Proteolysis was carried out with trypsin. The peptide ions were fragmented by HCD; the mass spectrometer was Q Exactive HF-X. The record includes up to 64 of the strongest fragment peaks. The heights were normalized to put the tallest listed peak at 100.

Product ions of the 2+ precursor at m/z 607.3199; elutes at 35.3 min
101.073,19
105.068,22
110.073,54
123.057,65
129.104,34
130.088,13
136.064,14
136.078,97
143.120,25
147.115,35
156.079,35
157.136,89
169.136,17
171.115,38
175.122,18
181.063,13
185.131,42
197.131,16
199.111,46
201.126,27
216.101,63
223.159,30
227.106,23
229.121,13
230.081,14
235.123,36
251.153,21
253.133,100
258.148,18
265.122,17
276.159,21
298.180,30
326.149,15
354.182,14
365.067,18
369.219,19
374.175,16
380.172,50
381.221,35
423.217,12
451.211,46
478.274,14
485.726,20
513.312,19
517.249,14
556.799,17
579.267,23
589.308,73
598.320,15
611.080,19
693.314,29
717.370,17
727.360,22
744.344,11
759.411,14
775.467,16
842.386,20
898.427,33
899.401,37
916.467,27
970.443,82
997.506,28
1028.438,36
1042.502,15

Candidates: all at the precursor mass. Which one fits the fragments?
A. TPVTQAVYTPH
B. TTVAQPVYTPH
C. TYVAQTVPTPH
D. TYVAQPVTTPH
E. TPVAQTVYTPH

TPVAQTVYTPH (E). Matching the b and y ions to the spectrum gives 9 for A, 6 for B, 5 for C, 6 for D and 11 for E.

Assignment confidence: 99%
Annotation:
156.079,y1
253.133,y2
354.182,y3
517.249,y4
717.370,y6
423.217,y7²⁺
916.467,y8
556.799,y10²⁺
199.111,b2
298.180,b3
369.219,b4
235.123,y2-H2O
171.115,a2
101.073,imm(Q)
110.073,imm(H)
136.078,imm(Y)